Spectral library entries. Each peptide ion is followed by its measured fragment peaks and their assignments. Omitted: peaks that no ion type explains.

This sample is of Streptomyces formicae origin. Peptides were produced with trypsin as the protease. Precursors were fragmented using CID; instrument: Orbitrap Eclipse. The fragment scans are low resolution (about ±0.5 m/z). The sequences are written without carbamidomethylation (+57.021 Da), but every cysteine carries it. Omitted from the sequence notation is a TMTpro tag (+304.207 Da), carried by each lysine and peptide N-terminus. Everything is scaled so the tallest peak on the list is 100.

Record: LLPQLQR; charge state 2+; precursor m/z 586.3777
• 997.6	41% "b6"
• 869.6	30% "b5"
• 756.5	43% "b4"
• 754.4	59% "y6"
• 642.3	16% "y5 iso1"
• 641.4	59% "y5"
• 624.3	10% "y5-NH3"
• 577.4	37% "parent-H2O++"
• 532.4	8% "b2 iso1"
• 531.4	100% "b2"
• 418.3	59% "b1"
• 390.3	12% "a1"
• 286.1	8% "y2-NH3"
• 175.1	6% "y1"
Probability: 99%

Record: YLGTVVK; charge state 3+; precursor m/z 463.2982
• 839.5	4% "b5 iso1"
• 838.5	17% "b5"
• 740.4	2% "b4 iso1"
• 739.5	14% "b4"
• 722.4	1% "b4-H2O iso1"
• 721.4	7% "b4-H2O"
• 551.4	13% "y2 iso1"
• 550.4	63% "y2"
• 469.3	12% "b6++"
• 452.3	10% "y1 iso1"
• 451.3	79% "y1"
• 419.7	46% "b5++"
• 410.8	100% "b5-H2O++"
• 370.2	6% "b4++"
• 325.3	3% "y3++"
• 275.6	19% "y2++"
Probability: 99%

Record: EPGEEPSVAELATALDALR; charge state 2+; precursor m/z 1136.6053
• 1839.9	36% "y18 iso1"
• 1838.9	100% "y18"
• 1555.8	15% "y15"
• 1442.6	7% "b11"
• 1427.7	14% "y14 iso1"
• 1426.7	34% "y14"
• 1143.6	9% "y11"
• 1072.4	9% "y10"
• 1002.4	6% "a7"
• 943.5	8% "y9 or b6"
• 920.0	12% "y18++"
• 846.3	24% "b5"
• 830.5	5% "y8"
• 759.5	5% "y7"
• 717.3	10% "b4"
• 434.3	35% "b1"
• 359.4	5% "y3"
Probability: 99%